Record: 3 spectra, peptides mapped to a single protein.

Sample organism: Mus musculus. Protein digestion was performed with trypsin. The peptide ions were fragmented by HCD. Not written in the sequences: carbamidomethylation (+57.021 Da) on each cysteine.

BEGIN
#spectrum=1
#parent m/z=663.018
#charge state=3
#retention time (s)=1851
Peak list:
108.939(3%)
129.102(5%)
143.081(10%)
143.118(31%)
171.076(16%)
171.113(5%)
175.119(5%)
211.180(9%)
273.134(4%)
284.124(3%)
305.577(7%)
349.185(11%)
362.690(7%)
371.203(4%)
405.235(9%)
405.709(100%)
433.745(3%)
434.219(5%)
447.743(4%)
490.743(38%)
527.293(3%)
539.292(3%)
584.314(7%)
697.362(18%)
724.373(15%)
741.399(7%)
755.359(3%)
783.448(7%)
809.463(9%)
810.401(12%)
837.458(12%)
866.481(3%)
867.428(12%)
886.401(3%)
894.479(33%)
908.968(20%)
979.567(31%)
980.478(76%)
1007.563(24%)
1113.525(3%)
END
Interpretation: GIPVRGEQGIP[+15.9949]GP[+15.9949]P[+15.9949]GPTGPR - fairly high
Explained peaks:
y1	175.119
y5	527.293
y6	584.314
y7	697.362
y7++	349.185
y8++	405.709
y9	867.428
y9++	434.219
y10	980.478
y10++	490.743
y18++	908.968
b2	171.113
b8	837.458
b9	894.479
b9++	447.743
b10	1007.563
a2	143.118
a8	809.463
a9	866.481
a10	979.567
internal-P[+15.9949]G-CO	143.081
internal-P[+15.9949]G	171.076
internal-P[+15.9949]GP[+15.9949]	284.124
internal-PVRGE	539.292

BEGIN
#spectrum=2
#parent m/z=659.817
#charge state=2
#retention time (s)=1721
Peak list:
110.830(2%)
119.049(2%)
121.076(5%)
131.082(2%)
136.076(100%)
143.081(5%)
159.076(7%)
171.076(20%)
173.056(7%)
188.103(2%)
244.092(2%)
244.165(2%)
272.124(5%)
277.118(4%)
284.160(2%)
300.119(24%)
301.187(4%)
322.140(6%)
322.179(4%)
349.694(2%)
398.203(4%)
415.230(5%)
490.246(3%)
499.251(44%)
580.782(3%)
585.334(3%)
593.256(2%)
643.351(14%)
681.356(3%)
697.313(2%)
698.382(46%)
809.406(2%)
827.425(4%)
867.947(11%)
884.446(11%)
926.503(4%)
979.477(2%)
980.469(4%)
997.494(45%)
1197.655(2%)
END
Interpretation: TGYP[+15.9949]GEP[+15.9949]GLNGPK - fairly high
Explained peaks:
y2	244.165
y3	301.187
y4	415.230
y6	585.334
y7	698.382
y7++	349.694
y8	827.425
y9	884.446
y10	997.494
y10++	499.251
y11++	580.782
b2	159.076
b3	322.140
y3-NH3	284.160
y4-NH3	398.203
y7-NH3	681.356
y10-H2O	979.477
y10-NH3	980.469
y10-H2O++	490.246
a2	131.082
internal-P[+15.9949]G-CO	143.081
internal-P[+15.9949]G	171.076
internal-YP[+15.9949]	277.118
internal-P[+15.9949]GE	300.119
imm. Y	136.076

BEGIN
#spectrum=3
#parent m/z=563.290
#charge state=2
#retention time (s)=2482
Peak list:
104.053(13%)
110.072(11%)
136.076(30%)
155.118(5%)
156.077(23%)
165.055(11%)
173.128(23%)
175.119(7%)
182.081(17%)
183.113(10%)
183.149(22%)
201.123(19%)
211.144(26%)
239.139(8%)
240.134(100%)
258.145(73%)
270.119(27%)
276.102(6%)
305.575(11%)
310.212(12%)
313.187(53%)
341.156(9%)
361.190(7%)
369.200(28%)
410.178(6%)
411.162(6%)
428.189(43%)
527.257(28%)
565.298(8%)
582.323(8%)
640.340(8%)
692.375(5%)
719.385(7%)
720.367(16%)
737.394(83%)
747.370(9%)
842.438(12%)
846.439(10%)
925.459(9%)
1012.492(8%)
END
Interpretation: LSGMPLVSANH - high
Explained peaks:
y1	156.077
y2	270.119
y3	341.156
y4	428.189
y5	527.257
y6	640.340
y7	737.394
y7++	369.200
y9	925.459
y10	1012.492
b2	201.123
b3	258.145
y4-H2O	410.178
y4-NH3	411.162
y7-H2O	719.385
y7-NH3	720.367
b2-H2O	183.113
b3-H2O	240.134
a2	173.128
internal-PL-CO	183.149
internal-PL	211.144
internal-SGM	276.102
internal-PLV	310.212
internal-PLVSAN	582.323
imm. M	104.053
imm. H	110.072

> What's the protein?
Collagen alpha-1(X) chain (Col10a1, Q05306).

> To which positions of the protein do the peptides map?
GIPVRGEQGIPGPPGPTGPR (52-71), TGYPGEPGLNGPK (388-400), LSGMPLVSANH (534-544).

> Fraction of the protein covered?
44 of 680 residues; coverage 6%.